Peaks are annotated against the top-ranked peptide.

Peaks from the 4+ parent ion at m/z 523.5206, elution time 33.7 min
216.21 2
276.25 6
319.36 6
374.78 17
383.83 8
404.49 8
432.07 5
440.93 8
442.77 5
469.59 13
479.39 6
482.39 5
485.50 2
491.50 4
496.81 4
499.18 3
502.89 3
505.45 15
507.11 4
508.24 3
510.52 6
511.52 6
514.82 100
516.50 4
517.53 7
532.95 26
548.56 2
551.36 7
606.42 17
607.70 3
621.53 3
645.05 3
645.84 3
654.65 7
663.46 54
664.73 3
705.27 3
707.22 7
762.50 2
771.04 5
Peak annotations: 532.95 -> y6++, 606.42 -> y7++, 663.46 -> y8++, 551.36 -> b2+, 383.83 -> b4++, 505.45 -> b6-H2O++, 404.49 -> b1+ or y7+++
ID: [+304.2071]-VM[+15.9949]SQNFTNC[+57.0215]HTK[+304.2071]
Assignment confidence: very strong
Mods: a TMTpro tag on the N-terminus, oxidation on M2, carbamidomethylation on C9 and a TMTpro tag on K12; Theoretical neutral mass: 2090.0534 Da; From protein: Ras GTPase-activating protein-binding protein 1 (G3BP1, Q13283); Protein positions: 65-76; Organism: Homo sapiens; Measured neutral mass: 2090.053 Da; Order not shown by the fragments: V1-M2, S3-Q4, T7-K12

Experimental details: The sample was obtained from Homo sapiens. Experimental condition: material: cultured cells; health: pancreatic ductal adenocarcinoma (KRAS mutant); extract: total peptides (global proteome); multiplexed conditions: SCH772984 1 uM vs vehicle (DMSO), 1 h and 24 h; fraction: 16. Proteolysis: trypsin. How were the spectra acquired? On Orbitrap Fusion Lumos, using CID. Fragments were measured at unit resolution, so match them within 0.5 m/z.